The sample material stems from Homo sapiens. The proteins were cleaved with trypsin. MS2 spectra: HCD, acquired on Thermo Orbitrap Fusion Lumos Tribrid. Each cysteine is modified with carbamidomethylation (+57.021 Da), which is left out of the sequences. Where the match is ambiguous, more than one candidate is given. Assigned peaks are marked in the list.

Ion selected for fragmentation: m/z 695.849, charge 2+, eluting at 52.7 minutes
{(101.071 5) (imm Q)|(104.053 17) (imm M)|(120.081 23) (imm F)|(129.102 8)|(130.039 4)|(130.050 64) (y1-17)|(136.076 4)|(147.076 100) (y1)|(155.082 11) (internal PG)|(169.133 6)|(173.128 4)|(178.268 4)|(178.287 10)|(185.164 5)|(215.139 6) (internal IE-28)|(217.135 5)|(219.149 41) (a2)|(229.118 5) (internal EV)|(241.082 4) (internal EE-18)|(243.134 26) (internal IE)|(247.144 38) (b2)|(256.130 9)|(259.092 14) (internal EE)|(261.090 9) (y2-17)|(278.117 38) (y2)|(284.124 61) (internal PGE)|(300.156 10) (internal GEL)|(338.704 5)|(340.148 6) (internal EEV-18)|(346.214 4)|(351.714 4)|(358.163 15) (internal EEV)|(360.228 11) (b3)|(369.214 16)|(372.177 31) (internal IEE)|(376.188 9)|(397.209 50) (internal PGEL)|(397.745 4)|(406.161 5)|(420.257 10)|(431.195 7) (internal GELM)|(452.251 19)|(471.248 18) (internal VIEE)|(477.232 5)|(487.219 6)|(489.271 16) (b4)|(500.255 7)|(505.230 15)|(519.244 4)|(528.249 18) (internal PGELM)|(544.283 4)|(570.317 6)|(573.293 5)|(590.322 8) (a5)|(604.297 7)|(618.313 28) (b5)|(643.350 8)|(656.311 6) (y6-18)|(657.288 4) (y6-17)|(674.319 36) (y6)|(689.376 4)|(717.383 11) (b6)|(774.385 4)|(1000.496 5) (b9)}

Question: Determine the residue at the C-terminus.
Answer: Glutamine, written Q.

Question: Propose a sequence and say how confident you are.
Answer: FVIEEVPGELMQ, probability 99%

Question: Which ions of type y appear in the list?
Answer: y1, y2 and y6.

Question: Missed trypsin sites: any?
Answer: No missed sites.

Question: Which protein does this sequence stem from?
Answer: Gelsolin (GSN, P06396), residues 679 to 690; number of other genes with the same peptide: 1.